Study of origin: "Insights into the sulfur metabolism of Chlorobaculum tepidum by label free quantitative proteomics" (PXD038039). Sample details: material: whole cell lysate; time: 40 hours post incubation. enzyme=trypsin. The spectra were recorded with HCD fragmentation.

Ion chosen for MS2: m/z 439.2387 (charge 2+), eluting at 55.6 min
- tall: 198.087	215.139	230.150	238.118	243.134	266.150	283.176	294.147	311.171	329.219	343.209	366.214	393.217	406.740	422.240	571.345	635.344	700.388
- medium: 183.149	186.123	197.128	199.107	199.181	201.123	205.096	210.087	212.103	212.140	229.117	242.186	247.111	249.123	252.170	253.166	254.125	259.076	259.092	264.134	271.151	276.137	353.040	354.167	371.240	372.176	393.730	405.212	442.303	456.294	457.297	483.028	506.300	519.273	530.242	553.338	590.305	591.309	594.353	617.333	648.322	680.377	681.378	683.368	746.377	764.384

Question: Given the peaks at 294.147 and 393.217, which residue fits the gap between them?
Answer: They sit 99.070 apart, and that matches valine (V) (residue mass 99.068).

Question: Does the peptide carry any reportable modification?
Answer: The answer is yes: oxidation on M6.

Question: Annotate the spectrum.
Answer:
294.147  y2 +M[Oxidation]K
393.217  y3 +V
506.300  y4 +I
635.344  y5 +E
764.384  y6 +E
243.134  b2 +LE
372.176  b3 +E
230.150  y2-CH4SO
276.137  y2-H2O
329.219  y3-CH4SO
442.303  y4-CH4SO
571.345  y5-CH4SO
617.333  y5-H2O
700.388  y6-CH4SO
746.377  y6-H2O
354.167  b3-H2O
215.139  a2

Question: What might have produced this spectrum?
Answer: LEEIVM[Oxidation]K, confident

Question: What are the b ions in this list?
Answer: b2 and b3.